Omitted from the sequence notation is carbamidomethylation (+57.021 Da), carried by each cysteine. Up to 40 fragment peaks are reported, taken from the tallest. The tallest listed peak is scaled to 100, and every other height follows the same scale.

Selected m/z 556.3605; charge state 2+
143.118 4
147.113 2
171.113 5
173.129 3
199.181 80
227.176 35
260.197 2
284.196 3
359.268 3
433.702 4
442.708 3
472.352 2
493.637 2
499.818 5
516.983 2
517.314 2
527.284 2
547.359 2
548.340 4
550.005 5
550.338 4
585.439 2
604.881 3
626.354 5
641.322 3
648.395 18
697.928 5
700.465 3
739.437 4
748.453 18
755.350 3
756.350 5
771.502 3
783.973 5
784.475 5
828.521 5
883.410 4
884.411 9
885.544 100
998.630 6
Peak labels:
143.118 → internal IG-CO
147.113 → y1
171.113 → internal IG
199.181 → a2
227.176 → b2
260.197 → y2
284.196 → b3
359.268 → y3
472.352 → y4
499.818 → y10^2
527.284 → b6
547.359 → prec-H2O^2
585.439 → y5
700.465 → y6
771.502 → y7
828.521 → y8
885.544 → y9
998.630 → y10
Putative peptide: LIGGADIIVIK
Estimated confidence: 99%
Alternative assignments: none close
Modified residues: none; Theoretical neutral mass: 1110.7012 Da; Precursor neutral mass: 1110.706 Da; Order not shown by the fragments: none

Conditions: Species sampled: Homo sapiens. Fragmentation method: HCD.